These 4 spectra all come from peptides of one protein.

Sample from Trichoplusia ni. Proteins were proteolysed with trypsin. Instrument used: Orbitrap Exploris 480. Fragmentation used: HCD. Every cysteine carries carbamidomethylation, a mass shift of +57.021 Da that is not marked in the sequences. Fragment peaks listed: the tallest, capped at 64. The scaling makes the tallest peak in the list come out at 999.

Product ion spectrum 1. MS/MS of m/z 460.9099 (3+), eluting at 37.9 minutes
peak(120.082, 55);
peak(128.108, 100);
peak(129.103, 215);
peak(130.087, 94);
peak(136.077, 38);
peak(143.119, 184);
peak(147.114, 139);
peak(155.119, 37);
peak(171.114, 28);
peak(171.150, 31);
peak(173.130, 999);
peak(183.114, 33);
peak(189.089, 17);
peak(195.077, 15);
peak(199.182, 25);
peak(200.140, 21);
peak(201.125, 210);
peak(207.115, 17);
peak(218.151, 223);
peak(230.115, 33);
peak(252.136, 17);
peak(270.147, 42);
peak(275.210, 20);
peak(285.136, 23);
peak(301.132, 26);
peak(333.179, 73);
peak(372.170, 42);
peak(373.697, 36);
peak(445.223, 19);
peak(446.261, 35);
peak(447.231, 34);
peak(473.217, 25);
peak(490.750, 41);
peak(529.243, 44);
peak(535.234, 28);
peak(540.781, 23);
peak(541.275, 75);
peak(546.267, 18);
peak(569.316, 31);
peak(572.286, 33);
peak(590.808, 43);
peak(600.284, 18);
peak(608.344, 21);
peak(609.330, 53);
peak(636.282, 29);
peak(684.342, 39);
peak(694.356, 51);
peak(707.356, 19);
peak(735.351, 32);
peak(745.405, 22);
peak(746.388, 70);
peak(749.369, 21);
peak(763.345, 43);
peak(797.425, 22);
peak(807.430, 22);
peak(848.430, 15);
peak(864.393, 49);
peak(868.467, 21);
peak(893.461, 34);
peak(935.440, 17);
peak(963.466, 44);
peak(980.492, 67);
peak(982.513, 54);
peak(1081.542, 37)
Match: TVVTSFHYLN[Deamidated]AK (secure)
Annotated peaks: Imm-F 120.082, y1-H2O 129.103, y1-NH3 130.087, Imm-Y 136.077, y1 147.114, a2 173.130, b2-H2O 183.114, int TS 189.089, y2-H2O 200.140, b2 201.125, y2 218.151, int FH 285.136, int HY 301.132, y3 333.179, int SFH 372.170, y6 2+ 373.697, y4 446.261, y7 2+ 447.231, int TSFH 473.217, y8 2+ 490.750, int HYLN[Deamidated] 529.243, int SFHY 535.234, y9 2+ 541.275, y10 2+ 590.808, y5 609.330, y6 746.388, y7 893.461, y8-NH3 963.466, y8 980.492, y9 1081.542

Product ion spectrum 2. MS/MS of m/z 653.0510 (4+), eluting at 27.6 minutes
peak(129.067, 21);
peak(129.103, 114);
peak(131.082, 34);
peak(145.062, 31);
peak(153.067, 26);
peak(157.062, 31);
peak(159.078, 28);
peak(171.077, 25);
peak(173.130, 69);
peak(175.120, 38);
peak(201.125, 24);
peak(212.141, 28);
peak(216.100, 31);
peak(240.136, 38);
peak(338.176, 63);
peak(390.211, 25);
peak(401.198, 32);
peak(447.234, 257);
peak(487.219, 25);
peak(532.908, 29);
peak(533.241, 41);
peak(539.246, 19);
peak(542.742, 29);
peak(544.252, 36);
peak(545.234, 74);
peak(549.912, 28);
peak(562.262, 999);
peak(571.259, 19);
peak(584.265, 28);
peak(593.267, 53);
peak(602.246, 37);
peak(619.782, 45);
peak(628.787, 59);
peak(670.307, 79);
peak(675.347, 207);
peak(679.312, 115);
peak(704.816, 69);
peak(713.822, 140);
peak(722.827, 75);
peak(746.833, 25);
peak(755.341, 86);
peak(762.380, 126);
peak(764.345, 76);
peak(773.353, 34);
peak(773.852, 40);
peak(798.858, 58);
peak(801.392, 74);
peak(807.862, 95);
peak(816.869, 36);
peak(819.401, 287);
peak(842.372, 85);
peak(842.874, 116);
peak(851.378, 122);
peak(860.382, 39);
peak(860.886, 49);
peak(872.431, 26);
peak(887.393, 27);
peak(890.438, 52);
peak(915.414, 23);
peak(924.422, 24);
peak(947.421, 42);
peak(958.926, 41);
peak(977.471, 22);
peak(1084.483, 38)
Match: KQDDDITMHTATSTSSAGSLN[Deamidated]GNTR (secure)
Annotated peaks: int AG 129.067, int SA-CO 131.082, int GS 145.062, int SA 159.078, int SL-CO 173.130, y1 175.120, int SL 201.125, int NT 216.100, b2-NH3 240.136, y6 2+ 338.176, y3 390.211, y8-H2O 2+ 401.198, y4 447.234, b4 487.219, b9 2+ 542.742, y5-H2O 544.252, y5-NH3 545.234, y5 562.262, b10-H2O 2+ 584.265, b10 2+ 593.267, b5 602.246, b11-H2O 2+ 619.782, b11 2+ 628.787, b12-H2O 2+ 670.307, y6 675.347, b12 2+ 679.312, b13-H2O 2+ 713.822, b13 2+ 722.827, y7 762.380, b14-H2O 2+ 764.345, b14 2+ 773.353, b14 2+ isotope 773.852, y8-H2O 801.392, b15-H2O 2+ 807.862, b15 2+ 816.869, y8 819.401, b16-H2O 2+ 851.378, b16 2+ 860.382, b16 2+ isotope 860.886, y9-H2O 872.431, b17-NH3 2+ 887.393, y9 890.438, b18-H2O 2+ 915.414, b18 2+ 924.422, b8 947.421, b19-H2O 2+ 958.926, y10 977.471, b9 1084.483

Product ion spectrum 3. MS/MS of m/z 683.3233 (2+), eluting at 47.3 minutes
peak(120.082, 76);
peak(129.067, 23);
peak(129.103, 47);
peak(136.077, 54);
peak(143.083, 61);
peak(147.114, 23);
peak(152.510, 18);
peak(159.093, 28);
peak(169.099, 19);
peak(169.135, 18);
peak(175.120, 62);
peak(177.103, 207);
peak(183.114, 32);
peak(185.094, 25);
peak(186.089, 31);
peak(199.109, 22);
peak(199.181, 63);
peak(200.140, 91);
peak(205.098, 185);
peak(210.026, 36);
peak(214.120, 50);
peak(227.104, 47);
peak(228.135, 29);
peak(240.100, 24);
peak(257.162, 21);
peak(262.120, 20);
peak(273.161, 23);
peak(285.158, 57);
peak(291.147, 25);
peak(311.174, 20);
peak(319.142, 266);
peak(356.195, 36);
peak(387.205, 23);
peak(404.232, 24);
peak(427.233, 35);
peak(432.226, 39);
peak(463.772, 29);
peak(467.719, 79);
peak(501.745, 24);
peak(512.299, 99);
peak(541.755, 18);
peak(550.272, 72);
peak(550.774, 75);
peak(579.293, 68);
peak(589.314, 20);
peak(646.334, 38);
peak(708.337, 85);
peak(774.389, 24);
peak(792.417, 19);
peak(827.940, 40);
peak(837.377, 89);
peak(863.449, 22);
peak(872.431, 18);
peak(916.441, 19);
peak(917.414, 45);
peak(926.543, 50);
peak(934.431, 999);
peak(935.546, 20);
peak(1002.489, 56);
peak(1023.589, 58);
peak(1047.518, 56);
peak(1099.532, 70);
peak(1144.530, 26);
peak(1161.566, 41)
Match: GFNLPEEFQER (secure)
Annotated peaks: Imm-F 120.082, y1 175.120, a2 177.103, int PE-CO 199.109, int NL-CO 200.140, b2 205.098, int PE 227.104, int NL 228.135, int FN 262.120, a3 291.147, b3 319.142, a4 404.232, b4 432.226, y7 2+ 467.719, y4 579.293, y5 708.337, y6 837.377, b8-NH3 917.414, b8 934.431, y8 1047.518, y9-NH3 1144.530, y9 1161.566

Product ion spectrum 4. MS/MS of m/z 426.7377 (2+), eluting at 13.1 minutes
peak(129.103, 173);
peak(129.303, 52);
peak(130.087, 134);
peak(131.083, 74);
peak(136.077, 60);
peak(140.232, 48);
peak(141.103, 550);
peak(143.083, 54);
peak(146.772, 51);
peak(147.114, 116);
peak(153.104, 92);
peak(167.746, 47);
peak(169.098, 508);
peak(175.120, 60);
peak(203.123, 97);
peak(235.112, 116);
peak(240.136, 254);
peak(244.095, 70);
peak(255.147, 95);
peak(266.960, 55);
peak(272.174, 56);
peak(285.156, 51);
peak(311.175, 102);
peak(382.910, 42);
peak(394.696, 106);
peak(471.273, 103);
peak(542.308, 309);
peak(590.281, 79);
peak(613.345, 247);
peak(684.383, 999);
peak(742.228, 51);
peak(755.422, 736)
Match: PAAAAAQPR (secure)
Annotated peaks: a2 141.103, int AA 143.083, b2 169.098, y1 175.120, b3 240.136, y2-NH3 255.147, y2 272.174, int AAAA 285.156, b4 311.175, y4 471.273, y5 542.308, y6 613.345, y7 684.383, y8 755.422

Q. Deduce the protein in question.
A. Sequestosome-1-like isoform X1 (LOC113496361, A0A7E5VT66).

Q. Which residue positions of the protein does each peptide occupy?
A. TVVTSFHYLNAK (29-40), KQDDDITMHTATSTSSAGSLNGNTR (388-412), GFNLPEEFQER (444-454), PAAAAAQPR (500-508).

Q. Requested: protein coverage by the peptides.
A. Coverage 10% (57/558 residues).